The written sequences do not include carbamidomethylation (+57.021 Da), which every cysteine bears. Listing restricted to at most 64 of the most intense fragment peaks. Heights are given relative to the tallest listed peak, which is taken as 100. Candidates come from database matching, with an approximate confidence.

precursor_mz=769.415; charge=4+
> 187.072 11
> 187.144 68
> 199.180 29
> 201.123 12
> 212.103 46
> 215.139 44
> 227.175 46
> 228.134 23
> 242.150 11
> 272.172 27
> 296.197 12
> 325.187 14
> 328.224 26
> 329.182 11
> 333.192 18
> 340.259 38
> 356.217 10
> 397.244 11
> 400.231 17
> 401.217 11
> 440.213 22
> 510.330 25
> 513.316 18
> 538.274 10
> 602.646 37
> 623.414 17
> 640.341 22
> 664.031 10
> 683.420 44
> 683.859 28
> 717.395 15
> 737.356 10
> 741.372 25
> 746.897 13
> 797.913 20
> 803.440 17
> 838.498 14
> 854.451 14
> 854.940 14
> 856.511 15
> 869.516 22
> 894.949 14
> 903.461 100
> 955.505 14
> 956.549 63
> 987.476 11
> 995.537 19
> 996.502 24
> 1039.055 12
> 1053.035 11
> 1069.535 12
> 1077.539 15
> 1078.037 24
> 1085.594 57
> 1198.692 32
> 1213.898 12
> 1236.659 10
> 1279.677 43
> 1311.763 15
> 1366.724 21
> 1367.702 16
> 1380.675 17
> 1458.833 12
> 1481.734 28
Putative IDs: {"TILLSIQSLLGEPNIDSPLNTHAAELWK as its M+1 isotope": 0.85}
Elemental formula: C139H225N35O43
Matched intensity: 64%
Cleavages seen: 16 of 27
Source protein: Ubiquitin-conjugating enzyme E2 C (UBE2C, O00762)
Species: Homo sapiens
Ion assignments: internal-GE = 187.07, a2+ = 187.14, internal-IL-CO = 199.18, internal-LS = 201.12, internal-PN = 212.10, b2+ = 215.14, internal-IL = 227.18, internal-NI = 228.13, internal-IQ = 242.15, internal-PNI = 325.19, b3+ = 328.22, internal-SIQ = 329.18, y2+ = 333.19, internal-ILL = 340.26, internal-PNID = 440.21, b5-H2O+ = 510.33, y16+++ = 602.65, b6-H2O+ = 623.41, y11++ = 640.34, y12++ = 683.86, y6+ = 717.40, y13++ = 741.37, y14++ = 797.91, b8-H2O+ = 838.50, y7+ = 854.45, y15++ = 854.94, b8+ = 856.51, y16-NH3++ = 894.95, y16++ = 903.46, y8+ = 955.51, y18-H2O++ = 987.48, y18++ = 996.50, y19++ = 1053.04, y9+ = 1069.54, y11+ = 1279.68, y12+ = 1366.72, y13+ = 1481.73

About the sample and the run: Species of origin: Homo sapiens. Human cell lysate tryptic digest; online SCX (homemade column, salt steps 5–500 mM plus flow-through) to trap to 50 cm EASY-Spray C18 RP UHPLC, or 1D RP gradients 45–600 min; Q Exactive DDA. The sample: run type: fraction series; material: cell lysate tryptic digest; method: 2D SCX-RP UHPLC-MS/MS, short gradients; fraction: SCX 50 mM salt step. Cleavage enzyme: trypsin. Fragmentation was done with HCD.